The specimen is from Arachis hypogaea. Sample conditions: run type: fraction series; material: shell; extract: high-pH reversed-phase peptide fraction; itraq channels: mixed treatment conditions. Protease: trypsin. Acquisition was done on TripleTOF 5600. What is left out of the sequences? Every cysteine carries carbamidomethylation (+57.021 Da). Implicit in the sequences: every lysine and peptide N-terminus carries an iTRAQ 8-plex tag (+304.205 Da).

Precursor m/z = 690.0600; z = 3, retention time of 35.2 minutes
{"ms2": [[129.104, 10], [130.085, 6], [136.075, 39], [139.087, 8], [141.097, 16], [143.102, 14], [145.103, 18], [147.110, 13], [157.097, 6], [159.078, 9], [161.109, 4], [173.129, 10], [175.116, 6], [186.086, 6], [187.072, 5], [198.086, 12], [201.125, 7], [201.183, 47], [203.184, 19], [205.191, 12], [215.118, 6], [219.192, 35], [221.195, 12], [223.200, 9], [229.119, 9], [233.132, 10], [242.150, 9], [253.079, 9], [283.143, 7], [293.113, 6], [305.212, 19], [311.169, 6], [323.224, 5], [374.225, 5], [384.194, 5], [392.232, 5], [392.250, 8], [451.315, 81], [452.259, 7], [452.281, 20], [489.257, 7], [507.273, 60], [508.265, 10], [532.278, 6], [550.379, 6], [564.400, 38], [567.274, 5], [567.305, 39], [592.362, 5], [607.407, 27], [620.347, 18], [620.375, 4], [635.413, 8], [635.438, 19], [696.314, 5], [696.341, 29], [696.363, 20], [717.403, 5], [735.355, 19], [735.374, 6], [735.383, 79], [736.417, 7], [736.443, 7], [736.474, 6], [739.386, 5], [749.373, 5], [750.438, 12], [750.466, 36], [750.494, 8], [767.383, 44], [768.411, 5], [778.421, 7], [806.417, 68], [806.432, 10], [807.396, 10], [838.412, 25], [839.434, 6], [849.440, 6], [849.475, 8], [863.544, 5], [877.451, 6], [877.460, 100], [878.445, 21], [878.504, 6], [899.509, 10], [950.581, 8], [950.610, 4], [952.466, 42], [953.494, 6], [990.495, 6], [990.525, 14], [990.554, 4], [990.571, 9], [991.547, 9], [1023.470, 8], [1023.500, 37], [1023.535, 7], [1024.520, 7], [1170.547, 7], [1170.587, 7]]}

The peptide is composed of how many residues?
Peptide length = 14 residues.

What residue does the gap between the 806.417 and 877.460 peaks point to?
The match is alanine (A): gap 71.043, residue mass 71.037.

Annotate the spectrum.
cleaved tag (305.212), b1 (392.250), y1 (451.315), b2-H2O (489.257), b2 (507.273), y2 (564.400), a3 (592.362), b3 (620.347), y3 (635.438), b4 (735.383), y4 (750.466), a5 (778.421), b5 (806.417), y5 (863.544), b6 (877.460), y6 (950.581), b7 (990.554)

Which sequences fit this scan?
1) SDIDAALQSLN[+0.9840]ALK [99%]

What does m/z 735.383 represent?
The identity of the m/z 735.383 peak is b4: the first 4 residues (SDID), charge 1+.

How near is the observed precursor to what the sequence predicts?
Against the calculated m/z of 690.0630, the error is -4.4 ppm.

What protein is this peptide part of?
glycine--tRNA ligase (Ahy_A04g017085, A0A445D9W9), residues 72 to 85.